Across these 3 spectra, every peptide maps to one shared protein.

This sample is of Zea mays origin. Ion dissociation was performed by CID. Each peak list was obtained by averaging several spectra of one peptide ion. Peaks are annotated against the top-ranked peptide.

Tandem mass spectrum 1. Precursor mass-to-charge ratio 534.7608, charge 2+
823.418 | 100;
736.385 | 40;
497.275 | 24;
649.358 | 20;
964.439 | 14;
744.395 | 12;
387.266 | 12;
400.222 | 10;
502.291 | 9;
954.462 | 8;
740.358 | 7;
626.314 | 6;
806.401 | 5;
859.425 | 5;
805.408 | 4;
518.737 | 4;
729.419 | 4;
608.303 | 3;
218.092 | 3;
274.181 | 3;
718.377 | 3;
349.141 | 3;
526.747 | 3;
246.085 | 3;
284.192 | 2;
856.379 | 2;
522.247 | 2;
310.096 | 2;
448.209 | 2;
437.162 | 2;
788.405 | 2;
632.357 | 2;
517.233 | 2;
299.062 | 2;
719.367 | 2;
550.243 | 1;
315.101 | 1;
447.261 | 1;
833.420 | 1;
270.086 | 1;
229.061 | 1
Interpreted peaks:
- y7+, 823.418
- y6+, 736.385
- y5+, 649.358
- y3+, 387.266
- y4+, 502.291
- y8+, 954.462
- y7-NH3+, 806.401
- y7-H2O+, 805.408
- a2+, 218.092
- y2+, 274.181
- y6-H2O+, 718.377
- b2+, 246.085
- SSFD internal, 437.162
- y6-NH3+, 719.367
- b2-NH3+, 229.061
Top hit: NMSSFDIVR
Confidence in the match: very strong

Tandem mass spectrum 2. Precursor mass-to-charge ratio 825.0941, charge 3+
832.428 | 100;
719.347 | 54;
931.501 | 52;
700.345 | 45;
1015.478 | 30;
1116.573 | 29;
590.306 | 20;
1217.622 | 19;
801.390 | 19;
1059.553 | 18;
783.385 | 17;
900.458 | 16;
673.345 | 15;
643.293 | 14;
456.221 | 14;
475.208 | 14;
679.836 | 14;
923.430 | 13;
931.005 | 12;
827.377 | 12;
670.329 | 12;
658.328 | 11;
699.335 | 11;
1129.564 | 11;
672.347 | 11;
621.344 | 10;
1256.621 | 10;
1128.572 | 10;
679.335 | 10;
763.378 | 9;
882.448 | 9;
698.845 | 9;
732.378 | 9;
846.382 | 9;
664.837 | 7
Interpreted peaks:
- y7+, 832.428
- y6+, 719.347
- y8+, 931.501
- b7+, 700.345
- b10+, 1015.478
- y10+, 1116.573
- y5+, 590.306
- y11+, 1217.622
- b8+, 801.390
- y9+, 1059.553
- b8-H2O+, 783.385
- b9+, 900.458
- y12++, 673.345
- b5+, 456.221
- b11+ isotope, 1129.564
- a7+, 672.347
- b12+, 1256.621
- b11+, 1128.572
- b9-H2O+, 882.448
- y12-NH3++, 664.837
Top hit: LGPGMMITVDLQTGQVLENTEVK
Confidence in the match: very strong

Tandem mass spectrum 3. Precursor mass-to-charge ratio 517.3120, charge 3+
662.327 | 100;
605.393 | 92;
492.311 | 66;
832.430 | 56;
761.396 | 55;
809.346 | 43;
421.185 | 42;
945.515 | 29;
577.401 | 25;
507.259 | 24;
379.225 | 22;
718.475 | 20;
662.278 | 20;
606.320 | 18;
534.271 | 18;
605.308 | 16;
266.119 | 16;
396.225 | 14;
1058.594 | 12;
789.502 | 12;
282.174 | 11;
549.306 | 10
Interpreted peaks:
- y6+, 662.327
- b6+, 605.393
- b5+, 492.311
- y8+, 832.430
- y7+, 761.396
- y3+, 421.185
- y9+, 945.515
- a6+, 577.401
- b4+, 379.225
- b7+, 718.475
- y4+, 534.271
- y5+, 605.308
- y2-H2O+, 266.119
- y10+, 1058.594
- b8+, 789.502
- b3+, 282.174
Top hit: PAIPILLAVGAIHQH
Confidence in the match: very strong

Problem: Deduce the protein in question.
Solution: Ferredoxin-dependent glutamate synthase, chloroplastic (GLSF, P23225).